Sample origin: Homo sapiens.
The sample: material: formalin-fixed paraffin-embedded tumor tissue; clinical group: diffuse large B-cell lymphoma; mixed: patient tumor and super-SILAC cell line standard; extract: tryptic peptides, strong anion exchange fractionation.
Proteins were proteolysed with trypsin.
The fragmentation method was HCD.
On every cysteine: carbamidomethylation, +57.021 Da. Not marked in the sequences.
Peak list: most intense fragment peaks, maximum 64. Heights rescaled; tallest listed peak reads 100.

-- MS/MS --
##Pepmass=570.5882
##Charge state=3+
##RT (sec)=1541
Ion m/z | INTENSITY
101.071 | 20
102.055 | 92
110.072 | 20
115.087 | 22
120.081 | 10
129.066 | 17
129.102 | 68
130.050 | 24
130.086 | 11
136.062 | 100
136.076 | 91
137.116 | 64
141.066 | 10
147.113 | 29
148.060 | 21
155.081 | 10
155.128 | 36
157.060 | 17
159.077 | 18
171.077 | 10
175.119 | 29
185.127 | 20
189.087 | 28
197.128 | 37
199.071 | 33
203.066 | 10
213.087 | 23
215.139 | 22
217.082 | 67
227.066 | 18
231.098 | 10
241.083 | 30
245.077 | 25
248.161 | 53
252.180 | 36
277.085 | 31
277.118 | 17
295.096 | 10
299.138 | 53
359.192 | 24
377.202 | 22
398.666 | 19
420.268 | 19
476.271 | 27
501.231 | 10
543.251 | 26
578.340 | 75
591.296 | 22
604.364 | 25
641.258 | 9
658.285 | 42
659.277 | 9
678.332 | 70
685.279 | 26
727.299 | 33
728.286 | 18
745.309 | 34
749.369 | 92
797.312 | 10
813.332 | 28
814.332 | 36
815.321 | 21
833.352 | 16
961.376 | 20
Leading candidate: QREEN[Deamidated]SSEASDVETK (prob. 98%)
Precursor error: +2.3 ppm; Explained intensity: 39%; Backbone bonds with an ion: 10 of 14; Species: Homo sapiens; Observed mass: 1708.743 Da; Stretches of unproven order: Q1-E4, S7-E8
Annotation: 101.071 [a1], 102.055 [E immonium], 129.102 [y1-H2O], 130.086 [y1-NH3], 147.113 [y1], 248.161 [y2], 359.192 [y3-H2O], 377.202 [y3], 476.271 [y4], 543.251 [b4], 591.296 [y5], 641.258 [b5-NH3], 658.285 [b5], 678.332 [y6], 727.299 [b6-H2O], 728.286 [b6-NH3], 745.309 [b6], 749.369 [y7], 814.332 [b7-H2O], 815.321 [b7-NH3], 961.376 [b8]